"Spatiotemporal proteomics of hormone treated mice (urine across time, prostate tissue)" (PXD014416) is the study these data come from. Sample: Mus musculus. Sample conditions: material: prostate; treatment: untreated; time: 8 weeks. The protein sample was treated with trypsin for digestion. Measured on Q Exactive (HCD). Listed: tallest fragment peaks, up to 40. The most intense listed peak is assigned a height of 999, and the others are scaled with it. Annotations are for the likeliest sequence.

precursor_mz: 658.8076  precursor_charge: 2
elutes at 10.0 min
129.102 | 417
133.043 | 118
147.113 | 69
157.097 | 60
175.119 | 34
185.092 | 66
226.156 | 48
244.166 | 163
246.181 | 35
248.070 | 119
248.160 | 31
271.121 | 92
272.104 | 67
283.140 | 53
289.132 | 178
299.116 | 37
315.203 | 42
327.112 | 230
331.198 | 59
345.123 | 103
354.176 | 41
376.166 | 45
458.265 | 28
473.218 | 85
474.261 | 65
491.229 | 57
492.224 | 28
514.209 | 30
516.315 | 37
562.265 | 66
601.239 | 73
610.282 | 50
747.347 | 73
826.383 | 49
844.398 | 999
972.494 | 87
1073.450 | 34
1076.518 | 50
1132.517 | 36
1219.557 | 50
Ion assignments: y1-H2O 129.102; immonium C(cam) 133.043; y1 147.113; a2 157.097; b2 185.092; y2-H2O 226.156; y2 244.166; internal-SC[Carbamidomethyl] 248.070; internal-PGQ 283.140; internal-C[Carbamidomethyl]K 289.132; b3-H2O 327.112; y3 331.198; b3 345.123; internal-PGQA 354.176; internal-SC[Carbamidomethyl]K 376.166; b4 473.218; y4 491.229; internal-PGQAC[Carbamidomethyl] 514.209; y5 562.265; internal-PGQAC[Carbamidomethyl]S 601.239; y11++ 610.282; y7 747.347; b8 826.383; y8 844.398; y9 972.494; b10 1073.450; y10 1132.517; y11 1219.557
Likeliest peptide: PSC[Carbamidomethyl]KPGQAC[Carbamidomethyl]SPK (99%)
Chemical formula: C53H89N17O18S2
Monoisotopic mass: 1315.6013 Da
Cleavages seen: 10 of 11
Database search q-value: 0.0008
Species: Mus musculus
Measured neutral mass: 1315.601 Da
Order not fixed by the main ion series: G6-Q7